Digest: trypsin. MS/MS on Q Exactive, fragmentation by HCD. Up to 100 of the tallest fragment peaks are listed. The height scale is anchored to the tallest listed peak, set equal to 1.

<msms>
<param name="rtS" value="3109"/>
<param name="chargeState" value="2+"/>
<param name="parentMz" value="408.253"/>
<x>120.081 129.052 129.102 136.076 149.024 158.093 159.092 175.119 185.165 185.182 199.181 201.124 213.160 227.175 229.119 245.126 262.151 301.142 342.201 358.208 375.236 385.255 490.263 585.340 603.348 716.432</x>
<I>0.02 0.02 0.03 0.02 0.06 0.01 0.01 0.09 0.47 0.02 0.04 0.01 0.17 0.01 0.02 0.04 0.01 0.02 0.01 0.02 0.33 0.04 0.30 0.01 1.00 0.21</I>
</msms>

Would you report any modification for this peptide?
Negative.

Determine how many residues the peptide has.
Residue count: 7.

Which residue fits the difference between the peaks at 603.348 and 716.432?
The two peaks differ by 113.084; this matches leucine or isoleucine (L/I), residue mass 113.084.

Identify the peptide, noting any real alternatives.
VLLDLSR (confidence 99%)

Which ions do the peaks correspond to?
158.09,y1-NH3
175.12,y1
185.17,a2
199.18,internal LL-CO
201.12,internal LS
213.16,b2
227.18,internal LL
229.12,internal LD
245.13,y2-NH3
262.15,y2
342.20,internal LLD
358.21,y3-NH3
375.24,y3
490.26,y4
585.34,y5-H2O
603.35,y5
716.43,y6

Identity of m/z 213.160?
m/z 213.160 is b2: the first 2 residues (VL), charge 1+.

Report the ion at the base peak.
m/z 603.348 is due to y5, that is, the last 5 residues (LDLSR), charge 1+.

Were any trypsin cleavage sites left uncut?
No site was missed.